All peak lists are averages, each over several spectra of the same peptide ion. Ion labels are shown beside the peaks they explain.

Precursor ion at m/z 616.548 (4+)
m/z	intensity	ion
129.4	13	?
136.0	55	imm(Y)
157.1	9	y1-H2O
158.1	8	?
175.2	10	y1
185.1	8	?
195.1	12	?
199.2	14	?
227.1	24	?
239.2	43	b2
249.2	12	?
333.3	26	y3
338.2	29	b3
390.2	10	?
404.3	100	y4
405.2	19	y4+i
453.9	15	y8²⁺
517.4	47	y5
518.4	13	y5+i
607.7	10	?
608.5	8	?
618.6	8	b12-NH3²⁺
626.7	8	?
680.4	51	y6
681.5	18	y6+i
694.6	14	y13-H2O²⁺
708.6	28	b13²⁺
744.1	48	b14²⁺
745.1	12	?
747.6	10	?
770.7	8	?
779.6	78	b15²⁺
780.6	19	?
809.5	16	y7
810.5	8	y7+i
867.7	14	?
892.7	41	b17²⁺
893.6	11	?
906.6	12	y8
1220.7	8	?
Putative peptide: THVSTQVM(ox)GTHGYAAPEYIATGR
Est. probability: 0.99
Modifications: oxidation on M8; Chemical formula: C106H163N31O35S; Theoretical neutral mass: 2462.1649 Da; Matched intensity: 77%

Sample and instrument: The material is from Zea mays. MS2 fragmentation method: HCD. The fragment scans are low resolution (about ±0.5 m/z).